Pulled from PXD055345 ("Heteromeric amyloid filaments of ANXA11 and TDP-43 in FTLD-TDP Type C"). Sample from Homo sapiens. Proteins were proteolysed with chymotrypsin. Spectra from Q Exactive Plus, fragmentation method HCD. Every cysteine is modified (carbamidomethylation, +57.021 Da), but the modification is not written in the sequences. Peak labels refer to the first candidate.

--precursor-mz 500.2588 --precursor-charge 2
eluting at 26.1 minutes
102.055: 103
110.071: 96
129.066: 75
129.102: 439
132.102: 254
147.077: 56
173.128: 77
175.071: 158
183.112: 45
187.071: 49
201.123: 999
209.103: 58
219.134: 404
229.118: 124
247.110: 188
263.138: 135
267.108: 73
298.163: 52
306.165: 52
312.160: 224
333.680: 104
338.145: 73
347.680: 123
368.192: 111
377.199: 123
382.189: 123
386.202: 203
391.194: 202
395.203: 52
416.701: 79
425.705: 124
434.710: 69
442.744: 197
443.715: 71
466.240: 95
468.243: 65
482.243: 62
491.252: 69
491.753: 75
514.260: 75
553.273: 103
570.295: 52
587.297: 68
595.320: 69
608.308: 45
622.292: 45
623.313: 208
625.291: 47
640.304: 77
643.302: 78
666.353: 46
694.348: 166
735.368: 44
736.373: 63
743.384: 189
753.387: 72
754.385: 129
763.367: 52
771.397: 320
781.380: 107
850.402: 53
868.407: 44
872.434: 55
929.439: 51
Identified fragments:
- y_1 +L, 132.102
- y_2 +S, 219.134
- y_3 +S, 306.165
- y_4 +A, 377.199
- y_5 +H, 514.260
- y_6 +E, 643.302
- y_7 +K, 771.397
- y_7++, 386.202
- y_8++ +L, 442.744
- b_2 +DL, 229.118
- b_5 +KEH, 623.313
- b_5++, 312.160
- b_6 +A, 694.348
- b_6++, 347.680
- b_7 +S, 781.380
- b_7++, 391.194
- b_8 +S, 868.407
- b_8++, 434.710
- y_6-H2O, 625.291
- y_7-H2O, 753.387
- b_4-H2O, 468.243
- b_7-H2O, 763.367
- b_7-H2O++, 382.189
- b_8-H2O, 850.402
- b_8-H2O++, 425.705
- a_2, 201.123
- a_5, 595.320
- a_6, 666.353
- precursor-H2O++, 491.252
- int. SS-CO, 147.077
- int. SS, 175.071
- int. HA, 209.103
- int. EH, 267.108
- int. EHA, 338.145
- int. KEH, 395.203
- int. KEHA, 466.240
- imm(E), 102.055
- imm(H), 110.071
- precursor-H2O++ 13C, 491.753
Best candidate: DLKEHASSL
Assignment confidence: 0.99
Also possible: n/a
Modified residues: none
Molecular formula: C42H70N12O16
Error: -0.2 ppm
Matched intensity: 70%
Cleavages seen: 8 of 8
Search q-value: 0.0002
Precursor neutral mass: 998.503 Da